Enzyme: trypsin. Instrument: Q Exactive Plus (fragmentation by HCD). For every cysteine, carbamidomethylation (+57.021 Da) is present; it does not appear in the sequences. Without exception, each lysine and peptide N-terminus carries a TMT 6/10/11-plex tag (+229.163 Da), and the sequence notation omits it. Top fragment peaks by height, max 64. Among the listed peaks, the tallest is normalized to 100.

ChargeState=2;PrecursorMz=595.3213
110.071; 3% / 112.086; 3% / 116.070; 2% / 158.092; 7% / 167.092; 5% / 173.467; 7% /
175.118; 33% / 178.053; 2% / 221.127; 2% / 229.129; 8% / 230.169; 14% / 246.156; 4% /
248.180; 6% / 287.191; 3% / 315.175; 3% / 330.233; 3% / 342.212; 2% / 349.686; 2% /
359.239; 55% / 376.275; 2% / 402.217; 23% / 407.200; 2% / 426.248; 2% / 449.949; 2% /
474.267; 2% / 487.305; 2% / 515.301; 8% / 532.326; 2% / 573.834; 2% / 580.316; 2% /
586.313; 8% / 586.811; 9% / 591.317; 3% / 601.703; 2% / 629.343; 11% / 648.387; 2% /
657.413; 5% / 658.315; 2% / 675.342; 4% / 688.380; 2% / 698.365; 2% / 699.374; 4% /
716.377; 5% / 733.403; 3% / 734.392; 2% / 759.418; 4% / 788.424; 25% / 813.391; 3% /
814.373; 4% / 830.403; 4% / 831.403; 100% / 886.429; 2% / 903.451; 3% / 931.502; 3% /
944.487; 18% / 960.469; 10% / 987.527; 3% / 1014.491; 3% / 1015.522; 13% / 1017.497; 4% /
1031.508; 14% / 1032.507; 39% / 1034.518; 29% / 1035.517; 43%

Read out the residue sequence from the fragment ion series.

Precursor m/z 595.3213 at 2+ works out to 1188.628 Da neutral mass.

Starting from water plus a proton (19.018), the y series reads from the C-terminus:
y1 175.118: +156.100 = R
y2 246.156: +71.038 = A
y3 359.239: +113.083 = L/I
y4 474.267: +115.028 = D
y6 675.342: +201.075 = a gap that may be N + S (this step gives no order)
y7 788.424: +113.082 = L/I
y8 903.451: +115.027 = D
Taking the last y ion from MH+ leaves 286.18 = G with the terminal +229.16

The b series is read from the N-terminus and starts from a proton (1.007):
b1 287.191: +286.184 = G with the terminal +229.16
b2 402.217: +115.026 = D
b3 515.301: +113.084 = L/I
b4 629.343: +114.042 = N
b5 716.377: +87.034 = S
b6 831.403: +115.026 = D
b7 944.487: +113.084 = L/I
b8 1015.522: +71.035 = A
MH+ minus water minus the last b ion: 156.10 = R

Record: peptide GDINSDLAR, matched; mass 1188.630 Da, calculated. The ladders do not distinguish L from I.

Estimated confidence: 99%
Peaks accounted for: imm(R-NH3) (112.086) | y1-NH3 (158.092) | y1 (175.118) | y2-NH3 (229.129) | tag ion (230.169) | y2 (246.156) | b1 (287.191) | y3-NH3 (342.212) | y3 (359.239) | b2 (402.217) | y4 (474.267) | a3 (487.305) | b3 (515.301) | precursor-H2O^2 (586.313) | precursor-NH3^2 (586.811) | b4 (629.343) | y6-NH3 (658.315) | y6 (675.342) | a5 (688.380) | b5-H2O (698.365) | b5 (716.377) | y7 (788.424) | b6-H2O (813.391) | b6-NH3 (814.373) | b6 (831.403) | y8-NH3 (886.429) | y8 (903.451) | b7 (944.487) | a8 (987.527) | b8 (1015.522)